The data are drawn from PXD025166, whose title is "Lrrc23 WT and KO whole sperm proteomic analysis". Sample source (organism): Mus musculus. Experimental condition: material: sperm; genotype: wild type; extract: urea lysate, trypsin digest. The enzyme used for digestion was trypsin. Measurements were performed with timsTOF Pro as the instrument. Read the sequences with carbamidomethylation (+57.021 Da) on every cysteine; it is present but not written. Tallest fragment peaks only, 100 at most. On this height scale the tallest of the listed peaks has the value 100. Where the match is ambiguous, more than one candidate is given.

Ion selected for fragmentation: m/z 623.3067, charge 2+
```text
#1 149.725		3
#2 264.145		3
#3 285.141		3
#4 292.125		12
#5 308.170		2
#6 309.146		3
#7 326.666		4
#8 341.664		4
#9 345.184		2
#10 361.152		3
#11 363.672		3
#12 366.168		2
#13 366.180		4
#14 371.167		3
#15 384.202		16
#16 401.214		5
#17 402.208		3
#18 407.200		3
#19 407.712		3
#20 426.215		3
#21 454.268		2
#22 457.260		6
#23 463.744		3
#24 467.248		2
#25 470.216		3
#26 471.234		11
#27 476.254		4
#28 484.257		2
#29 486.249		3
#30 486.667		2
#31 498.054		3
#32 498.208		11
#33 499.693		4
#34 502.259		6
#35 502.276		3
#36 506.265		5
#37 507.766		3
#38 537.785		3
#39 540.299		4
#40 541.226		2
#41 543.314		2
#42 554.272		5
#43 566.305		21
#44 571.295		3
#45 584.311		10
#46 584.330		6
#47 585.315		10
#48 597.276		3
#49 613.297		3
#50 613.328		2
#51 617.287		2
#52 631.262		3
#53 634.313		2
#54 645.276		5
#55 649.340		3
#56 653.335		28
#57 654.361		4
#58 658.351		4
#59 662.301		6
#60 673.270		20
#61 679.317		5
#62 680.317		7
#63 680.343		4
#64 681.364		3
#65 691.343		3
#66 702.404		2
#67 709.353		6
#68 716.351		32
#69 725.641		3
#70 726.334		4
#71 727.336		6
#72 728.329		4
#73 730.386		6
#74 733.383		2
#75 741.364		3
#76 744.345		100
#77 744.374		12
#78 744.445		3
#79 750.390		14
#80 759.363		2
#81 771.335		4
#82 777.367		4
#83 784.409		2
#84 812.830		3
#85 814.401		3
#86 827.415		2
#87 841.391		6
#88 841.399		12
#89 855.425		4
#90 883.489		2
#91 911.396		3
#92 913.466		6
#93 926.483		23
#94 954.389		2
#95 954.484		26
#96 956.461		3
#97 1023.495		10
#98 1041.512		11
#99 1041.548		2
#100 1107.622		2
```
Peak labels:
mz,ion
292.125,y2 +SW
502.259,y4 +PI
662.301,y5 +C
384.202,b3 +VFH
471.234,b4 +S
584.311,b5 +L
744.345,b6 +C
841.399,b7 +P
954.484,b8 +I
1041.512,b9 +S
484.257,y4-H2O
566.305,b5-H2O
726.334,b6-H2O
363.672,b6-H2O²⁺
1023.495,b9-H2O
716.351,a6
926.483,a8
361.152,SLC internal
498.208,HSLC internal
Assignment: VFHSLCPISW
ID confidence: 99%
PTMs: only the fixed ones
Calculated mass: 1244.6012 Da
Precursor error: -1.9 ppm
Matched intensity: 48%
Bonds covered: 7 of 9
Source protein: Cytochrome c oxidase subunit 6B2 (Cox6b2, Q80ZN9)
Organism: Mus musculus